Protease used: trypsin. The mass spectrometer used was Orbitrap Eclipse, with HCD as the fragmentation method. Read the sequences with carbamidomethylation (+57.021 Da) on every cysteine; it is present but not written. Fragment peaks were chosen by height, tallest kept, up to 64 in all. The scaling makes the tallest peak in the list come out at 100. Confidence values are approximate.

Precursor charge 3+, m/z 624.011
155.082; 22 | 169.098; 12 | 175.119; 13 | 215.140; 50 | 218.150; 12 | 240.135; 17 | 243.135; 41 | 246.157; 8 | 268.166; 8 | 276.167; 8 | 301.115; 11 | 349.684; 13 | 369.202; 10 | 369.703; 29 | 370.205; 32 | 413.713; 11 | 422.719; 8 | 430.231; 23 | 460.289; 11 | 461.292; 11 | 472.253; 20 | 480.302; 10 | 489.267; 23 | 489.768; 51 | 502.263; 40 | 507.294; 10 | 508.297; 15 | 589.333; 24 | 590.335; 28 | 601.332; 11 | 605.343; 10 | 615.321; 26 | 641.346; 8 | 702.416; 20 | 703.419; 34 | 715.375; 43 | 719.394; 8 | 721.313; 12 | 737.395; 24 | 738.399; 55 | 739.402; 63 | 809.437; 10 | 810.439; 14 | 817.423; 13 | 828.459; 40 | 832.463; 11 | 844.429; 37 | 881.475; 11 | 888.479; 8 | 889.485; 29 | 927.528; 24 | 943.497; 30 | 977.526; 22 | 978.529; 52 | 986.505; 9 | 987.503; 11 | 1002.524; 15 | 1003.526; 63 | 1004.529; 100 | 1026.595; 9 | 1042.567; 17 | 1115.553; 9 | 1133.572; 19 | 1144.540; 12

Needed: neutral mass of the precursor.
Applying (m/z − 1.00728) × 3 yields 1869.011 Da.

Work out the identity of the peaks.
175.119 y1 +R
276.167 y2 +T
502.263 y4 +PE
601.332 y5 +V
715.375 y6 +N
828.459 y7 +L
927.528 y8 +V
1026.595 y9 +V
615.321 b6
844.429 b8 +TQ
422.719 b8^2
943.497 b9 +V
472.253 b9^2
1042.567 b10 +V
349.684 b7-H2O^2
413.713 b8-H2O^2

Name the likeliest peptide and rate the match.
RSTQAATQVVLNVPETR 99%

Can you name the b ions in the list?
b6, b8, b9 and b10.

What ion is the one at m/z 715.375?
At m/z 715.375: y6, corresponding to the last 6 residues (NVPETR), charge 1+.

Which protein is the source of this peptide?
Mitochondrial-processing peptidase subunit beta (Pmpcb, A0A8C2M9B3), residues 43 to 59.